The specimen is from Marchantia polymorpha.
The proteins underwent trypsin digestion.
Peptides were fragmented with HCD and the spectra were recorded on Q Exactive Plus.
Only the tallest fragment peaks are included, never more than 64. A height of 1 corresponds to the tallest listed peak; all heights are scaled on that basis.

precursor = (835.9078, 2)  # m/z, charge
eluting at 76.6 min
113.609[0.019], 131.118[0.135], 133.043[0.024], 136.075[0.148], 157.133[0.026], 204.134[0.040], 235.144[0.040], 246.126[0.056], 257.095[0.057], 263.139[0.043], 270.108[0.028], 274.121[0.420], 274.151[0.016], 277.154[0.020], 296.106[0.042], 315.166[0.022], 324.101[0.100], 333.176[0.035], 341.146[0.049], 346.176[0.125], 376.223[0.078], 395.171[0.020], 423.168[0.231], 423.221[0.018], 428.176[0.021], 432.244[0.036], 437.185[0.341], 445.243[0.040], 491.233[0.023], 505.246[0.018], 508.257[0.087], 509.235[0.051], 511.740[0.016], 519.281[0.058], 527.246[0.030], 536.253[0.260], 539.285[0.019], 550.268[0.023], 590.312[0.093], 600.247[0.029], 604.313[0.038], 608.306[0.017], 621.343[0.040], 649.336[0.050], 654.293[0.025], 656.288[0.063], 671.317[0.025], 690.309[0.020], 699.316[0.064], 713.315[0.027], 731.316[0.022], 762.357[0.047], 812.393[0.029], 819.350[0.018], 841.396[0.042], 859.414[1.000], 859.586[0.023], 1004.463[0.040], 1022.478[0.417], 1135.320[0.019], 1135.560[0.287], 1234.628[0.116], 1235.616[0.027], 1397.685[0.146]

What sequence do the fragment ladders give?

The precursor at m/z 835.9078 with charge 2+ has a neutral mass of 1669.801 Da.

Reading from the C-terminal end, the y series starts at water plus a proton (19.018):
y2 204.134: +185.116 = perhaps G + K (order unknown)
y3 333.176: +129.042 = E
y4 432.244: +99.068 = V
y5 519.281: +87.037 = S
y6 590.312: +71.031 = A
y8 762.357: +172.045 = perhaps D + G (order unknown)
y9 859.414: +97.057 = P
y10 1022.478: +163.064 = Y
y11 1135.560: +113.082 = L/I
y12 1234.628: +99.068 = V
y13 1397.685: +163.057 = Y
What remains between the final y ion and the whole peptide (MH+)? 273.12 = perhaps C(+57.02) + L/I, or S + W (order unknown)

b series, reading in from the N-terminus, initial value a proton (1.007):
b2 274.121: +273.114 = perhaps C(+57.02) + L/I, or S + W (order unknown)
b3 437.185: +163.064 = Y
b4 536.253: +99.068 = V
b5 649.336: +113.083 = L/I
b6 812.393: +163.057 = Y

Reading, N- to C-terminus: [273.114]YVLYP[172.045]ASVE[185.116] (unresolved stretches are given as masses). Any L could be I.

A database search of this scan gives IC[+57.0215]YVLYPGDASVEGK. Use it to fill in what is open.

Gap 273.114 -> IC[+57.0215] (273.115)
Gap 172.045 -> GD (172.048)
Gap 185.116 -> GK (185.116)
Whole peptide: calculated 1669.802 Da, measured 1669.801.

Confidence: 99%
Fragment ions: C(cam) immonium at 133.043, Y immonium at 136.075, y2 at 204.134, internal-YV-CO at 235.144, a2 at 246.126, internal-YV at 263.139, internal-PGD at 270.108, b2 at 274.121, internal-LY at 277.154, internal-C[+57.0215]Y-CO at 296.106, y3-H2O at 315.166, internal-C[+57.0215]Y at 324.101, y3 at 333.176, internal-PGDA at 341.146, internal-YVL at 376.223, internal-C[+57.0215]YV at 423.168, internal-PGDAS at 428.176, y4 at 432.244, b3 at 437.185, a4 at 508.257, y10^2 at 511.740, y5 at 519.281, internal-PGDASV at 527.246, b4 at 536.253, internal-YVLY at 539.285, y6 at 590.312, a5 at 621.343, b5 at 649.336, y8 at 762.357, b6 at 812.393, y9-H2O at 841.396, y9 at 859.414, y10-H2O at 1004.463, y10 at 1022.478, y11 at 1135.560, y12 at 1234.628, y13 at 1397.685